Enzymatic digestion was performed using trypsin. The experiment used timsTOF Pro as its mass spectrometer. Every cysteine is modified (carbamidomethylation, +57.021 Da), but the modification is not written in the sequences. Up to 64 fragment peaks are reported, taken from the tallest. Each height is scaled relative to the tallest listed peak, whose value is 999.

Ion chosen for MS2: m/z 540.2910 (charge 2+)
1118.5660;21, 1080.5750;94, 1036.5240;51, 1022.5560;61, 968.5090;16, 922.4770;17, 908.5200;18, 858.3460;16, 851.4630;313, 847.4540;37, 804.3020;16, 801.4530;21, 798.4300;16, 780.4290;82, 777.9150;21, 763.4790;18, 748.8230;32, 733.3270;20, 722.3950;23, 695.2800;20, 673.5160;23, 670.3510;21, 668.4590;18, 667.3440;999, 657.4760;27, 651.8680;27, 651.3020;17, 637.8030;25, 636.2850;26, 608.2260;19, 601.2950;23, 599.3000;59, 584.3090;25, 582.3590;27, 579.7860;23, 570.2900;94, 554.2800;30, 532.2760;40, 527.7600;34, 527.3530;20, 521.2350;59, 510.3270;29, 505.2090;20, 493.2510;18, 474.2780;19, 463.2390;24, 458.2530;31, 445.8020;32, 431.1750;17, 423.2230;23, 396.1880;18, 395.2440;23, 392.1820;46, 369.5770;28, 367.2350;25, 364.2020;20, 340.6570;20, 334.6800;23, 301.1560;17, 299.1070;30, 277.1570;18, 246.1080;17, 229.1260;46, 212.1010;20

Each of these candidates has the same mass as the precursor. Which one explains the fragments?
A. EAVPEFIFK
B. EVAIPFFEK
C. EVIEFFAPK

Option B: EVAIPFFEK.

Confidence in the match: 0.99
Peaks accounted for:
ion	m/z
y3	423.2230
int PFFE	521.2350
y4	570.2900
y5	667.3440
y6	780.4290
y7	851.4630